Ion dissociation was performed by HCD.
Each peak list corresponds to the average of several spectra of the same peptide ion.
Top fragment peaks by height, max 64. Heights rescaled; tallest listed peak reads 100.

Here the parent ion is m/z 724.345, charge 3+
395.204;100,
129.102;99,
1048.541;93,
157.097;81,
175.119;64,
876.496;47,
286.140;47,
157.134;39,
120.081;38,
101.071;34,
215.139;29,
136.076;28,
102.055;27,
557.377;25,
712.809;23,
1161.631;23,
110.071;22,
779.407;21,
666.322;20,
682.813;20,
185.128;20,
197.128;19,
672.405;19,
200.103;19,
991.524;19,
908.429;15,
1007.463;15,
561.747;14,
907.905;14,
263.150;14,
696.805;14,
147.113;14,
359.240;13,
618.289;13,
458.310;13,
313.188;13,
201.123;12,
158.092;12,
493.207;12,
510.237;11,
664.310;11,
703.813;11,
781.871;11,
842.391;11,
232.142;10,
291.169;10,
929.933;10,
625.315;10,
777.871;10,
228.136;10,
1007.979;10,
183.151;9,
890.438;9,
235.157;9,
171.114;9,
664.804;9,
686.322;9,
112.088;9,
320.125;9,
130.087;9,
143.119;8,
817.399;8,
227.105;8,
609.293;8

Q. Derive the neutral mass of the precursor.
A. Neutral mass = 3 × (m/z − 1.00728) = 2170.013 Da.

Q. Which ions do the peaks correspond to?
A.
175.119	y1+ +R
232.142	y2+ +G
395.204	y3+ +Y
510.237	y4+ +D
609.293	y5+ +V
666.322	y6+ +G
779.407	y7+ +L
929.933	y17++
185.128	b2+ +LA
313.188	b3+ +Q
158.092	y1-NH3+
493.207	y4-NH3+
890.438	y8-H2O+
157.134	a2+
101.071	Q immonium
102.055	E immonium
112.088	R-NH3 immonium
136.076	Y immonium

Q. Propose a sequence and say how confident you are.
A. LAQMEINPGGTLELGVDYGR with a potassium ion in place of a proton (+37.956 Da); the site is not settled 99%

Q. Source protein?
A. Maltoporin (lamB, P02943), residues 201 to 220.

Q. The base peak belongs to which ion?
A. The ion y3+ accounts for m/z 395.204: the last 3 residues (YGR), charge 1+.

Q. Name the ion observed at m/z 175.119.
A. What appears at m/z 175.119 is y1+, namely the last residue (R), charge 1+.

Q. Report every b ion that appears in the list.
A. b2 and b3.